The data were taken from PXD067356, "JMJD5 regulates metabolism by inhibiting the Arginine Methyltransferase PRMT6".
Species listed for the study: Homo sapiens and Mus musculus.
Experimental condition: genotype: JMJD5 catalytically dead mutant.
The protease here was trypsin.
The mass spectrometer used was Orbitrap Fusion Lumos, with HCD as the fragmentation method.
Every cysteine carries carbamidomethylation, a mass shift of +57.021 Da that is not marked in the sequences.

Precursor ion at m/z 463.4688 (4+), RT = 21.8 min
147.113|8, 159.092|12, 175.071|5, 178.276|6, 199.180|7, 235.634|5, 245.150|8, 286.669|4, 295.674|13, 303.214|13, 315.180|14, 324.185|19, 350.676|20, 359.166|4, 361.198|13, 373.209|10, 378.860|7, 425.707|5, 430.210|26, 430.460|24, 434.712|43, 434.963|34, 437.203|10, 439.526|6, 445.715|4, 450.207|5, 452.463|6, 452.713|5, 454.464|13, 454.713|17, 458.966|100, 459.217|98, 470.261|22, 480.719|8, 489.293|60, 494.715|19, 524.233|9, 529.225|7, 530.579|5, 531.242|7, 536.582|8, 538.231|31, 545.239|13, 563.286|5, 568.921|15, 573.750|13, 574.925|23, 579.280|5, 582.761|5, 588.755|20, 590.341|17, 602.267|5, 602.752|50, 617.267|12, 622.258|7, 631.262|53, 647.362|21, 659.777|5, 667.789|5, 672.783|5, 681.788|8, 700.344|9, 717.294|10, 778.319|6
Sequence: DSRWGDRDSEGTWRK
Match confidence: 99%
Next best: none
Molecular formula: C77H115N27O27
Explained intensity: 67%
Precursor neutral mass: 1849.846 Da
Order taken from the database: S2-R3, W4-G5
Ions assigned: 458.966 [p-H2O 4+]; 459.217 [p-NH3 4+]; 489.293 [y3]; 631.262 [b11 2+]; 602.752 [b10 2+]; 434.712 [y14 4+]; 434.963 [y14 4+ 13C]; 538.231 [b9 2+]; 647.362 [y5]; 324.185 [y5 2+]; 494.715 [b8 2+]; 590.341 [y4]; 568.921 [b14 3+]; 315.180 [y5-H2O 2+]; 303.214 [y2]; 295.674 [y4 2+]; 159.092 [immonium W]; 717.294 [b6]; 437.203 [b7 2+]; 245.150 [y3 2+]; 681.788 [b12 2+]; 147.113 [y1]; 622.258 [b11-H2O 2+]; 378.860 [y9 3+]; 529.225 [b9-H2O 2+]; 672.783 [b12-H2O 2+]; 579.280 [y14 3+]; 175.071 [a2]; 602.267 [b5]; 286.669 [y4-H2O 2+]; 359.166 [b3]